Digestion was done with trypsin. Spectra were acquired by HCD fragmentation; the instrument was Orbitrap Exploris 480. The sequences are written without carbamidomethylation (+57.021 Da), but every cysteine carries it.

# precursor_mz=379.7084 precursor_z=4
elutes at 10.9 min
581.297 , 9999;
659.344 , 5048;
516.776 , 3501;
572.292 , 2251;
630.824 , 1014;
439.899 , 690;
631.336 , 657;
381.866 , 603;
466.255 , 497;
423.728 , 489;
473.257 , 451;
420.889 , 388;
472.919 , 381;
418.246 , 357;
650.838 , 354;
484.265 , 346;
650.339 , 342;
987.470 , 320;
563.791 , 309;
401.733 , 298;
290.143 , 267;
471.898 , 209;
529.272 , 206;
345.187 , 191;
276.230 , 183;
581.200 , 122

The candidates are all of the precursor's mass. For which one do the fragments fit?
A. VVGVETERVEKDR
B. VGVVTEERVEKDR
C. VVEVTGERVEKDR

A - VVGVETERVEKDR.

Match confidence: very high, 99%
Identified fragments: y2 = 290.143, y6++ = 401.733, y3 = 418.246, y10+++ = 420.889, y11+++ = 439.899, y7++ = 466.255, y12+++ = 472.919, y12+++ iso1 = 473.257, y8++ = 516.776, y4-H2O = 529.272, y9-H2O++ = 572.292, y9++ = 581.297, y10++ = 630.824, y11-H2O++ = 650.339, y11-NH3++ = 650.838, y11++ = 659.344